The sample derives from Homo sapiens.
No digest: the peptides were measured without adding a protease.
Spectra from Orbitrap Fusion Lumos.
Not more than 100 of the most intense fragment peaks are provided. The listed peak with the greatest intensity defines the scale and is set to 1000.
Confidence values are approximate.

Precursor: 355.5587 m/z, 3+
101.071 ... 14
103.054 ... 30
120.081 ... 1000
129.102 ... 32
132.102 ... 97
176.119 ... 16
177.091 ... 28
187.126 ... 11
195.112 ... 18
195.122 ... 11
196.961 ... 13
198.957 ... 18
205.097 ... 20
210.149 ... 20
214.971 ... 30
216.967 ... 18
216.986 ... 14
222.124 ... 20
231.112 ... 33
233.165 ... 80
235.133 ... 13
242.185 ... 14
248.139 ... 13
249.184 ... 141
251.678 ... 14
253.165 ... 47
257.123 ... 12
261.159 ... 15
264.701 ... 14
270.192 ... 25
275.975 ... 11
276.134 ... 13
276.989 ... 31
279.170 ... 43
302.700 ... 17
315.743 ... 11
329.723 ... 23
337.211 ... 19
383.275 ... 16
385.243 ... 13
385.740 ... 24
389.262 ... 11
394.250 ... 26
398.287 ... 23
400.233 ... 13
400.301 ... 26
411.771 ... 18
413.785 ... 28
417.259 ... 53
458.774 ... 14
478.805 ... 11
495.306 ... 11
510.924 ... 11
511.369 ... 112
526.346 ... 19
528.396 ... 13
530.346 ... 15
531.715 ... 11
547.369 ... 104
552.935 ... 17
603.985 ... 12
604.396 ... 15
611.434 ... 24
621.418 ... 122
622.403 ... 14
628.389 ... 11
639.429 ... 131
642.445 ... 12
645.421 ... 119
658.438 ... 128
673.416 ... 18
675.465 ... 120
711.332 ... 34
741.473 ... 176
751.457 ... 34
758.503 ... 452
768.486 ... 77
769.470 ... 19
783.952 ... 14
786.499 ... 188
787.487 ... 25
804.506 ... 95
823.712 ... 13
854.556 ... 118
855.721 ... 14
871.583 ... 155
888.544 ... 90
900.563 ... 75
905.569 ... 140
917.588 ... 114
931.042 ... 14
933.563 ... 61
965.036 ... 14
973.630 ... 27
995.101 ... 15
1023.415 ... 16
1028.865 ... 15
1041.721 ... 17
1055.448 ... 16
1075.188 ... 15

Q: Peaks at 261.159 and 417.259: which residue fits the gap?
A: Gap of 156.100 observed, consistent with residue mass 156.101 for arginine (R).

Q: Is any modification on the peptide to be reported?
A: No, none to report.

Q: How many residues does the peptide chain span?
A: Residue count: 8.

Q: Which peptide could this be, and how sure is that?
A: FIRLKQFL (confidence 99%)

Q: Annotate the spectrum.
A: 101.071 (Imm-Q); 120.081 (Imm-F); 132.102 (y1); 233.165 (a2); 242.185 (int LK); 248.139 (int QF-CO); 261.159 (b2); 270.192 (int IR); 276.134 (int QF); 279.170 (y2); 329.723 (b5 2+); 383.275 (int IRL); 385.243 (b6-NH3 2+); 389.262 (a3); 398.287 (int RLK); 400.233 (b3-NH3); 417.259 (b3); 458.774 (b7-NH3 2+); 511.369 (int IRLK); 526.346 (int RLKQ); 530.346 (b4); 658.438 (b5); 758.503 (a6); 768.486 (b6-H2O); 769.470 (b6-NH3); 786.499 (b6); 787.487 (y6-NH3); 804.506 (y6); 900.563 (y7-NH3); 905.569 (a7); 917.588 (y7); 933.563 (b7)

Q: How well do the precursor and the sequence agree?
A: Calculated m/z 355.5587 implies an error of 0.0 ppm.

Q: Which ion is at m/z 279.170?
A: Peak at m/z 279.170, assigned y2: the last 2 residues (FL), charge 1+.